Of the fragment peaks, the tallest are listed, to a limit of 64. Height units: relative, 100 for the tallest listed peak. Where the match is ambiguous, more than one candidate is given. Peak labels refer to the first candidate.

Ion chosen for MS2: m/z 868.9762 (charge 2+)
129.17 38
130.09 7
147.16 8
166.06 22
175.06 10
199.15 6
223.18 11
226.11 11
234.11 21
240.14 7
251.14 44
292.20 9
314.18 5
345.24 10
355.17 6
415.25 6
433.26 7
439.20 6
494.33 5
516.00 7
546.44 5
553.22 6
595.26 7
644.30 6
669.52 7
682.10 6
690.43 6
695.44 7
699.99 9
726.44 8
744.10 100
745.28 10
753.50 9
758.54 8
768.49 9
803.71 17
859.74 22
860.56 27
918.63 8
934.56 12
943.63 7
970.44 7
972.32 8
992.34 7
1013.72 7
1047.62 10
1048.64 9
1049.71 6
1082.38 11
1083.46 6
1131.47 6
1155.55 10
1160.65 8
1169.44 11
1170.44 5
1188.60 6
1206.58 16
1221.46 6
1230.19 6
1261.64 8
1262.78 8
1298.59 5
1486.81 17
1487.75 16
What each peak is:
- y1-H2O+, 129.17
- y1+, 147.16
- a2+, 223.18
- b2+, 251.14
- b6+, 690.43
- y12++, 695.44
- y13++, 744.10
- b7+ or y14-H2O++, 803.71
- y8+, 934.56
- y9+, 1047.62
- y10+, 1160.65
- y13+, 1486.81
- y13+ M+1, 1487.75
Possible identities: {"IHPQTIISGWREATK": 0.99}
Modified residues: none
Theoretical neutral mass: 1735.9370 Da
Error: +0.5 ppm
Backbone bonds with an ion: 6 of 14
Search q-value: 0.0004
Species: Mus musculus
Neutral mass: 1735.938 Da

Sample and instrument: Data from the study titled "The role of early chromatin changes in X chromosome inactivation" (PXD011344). Derived from Mus musculus. Sample conditions: strain: TX1072 female embryonic stem cell line or derived clone; material: embryonic stem cell nuclear extract; extract: anti-FLAG immunoprecipitation, on-bead digest. The enzyme used for digestion was trypsin. Fragmentation by HCD; spectra measured on Orbitrap Fusion. Low-resolution MS/MS; allow 0.5 m/z on fragment masses.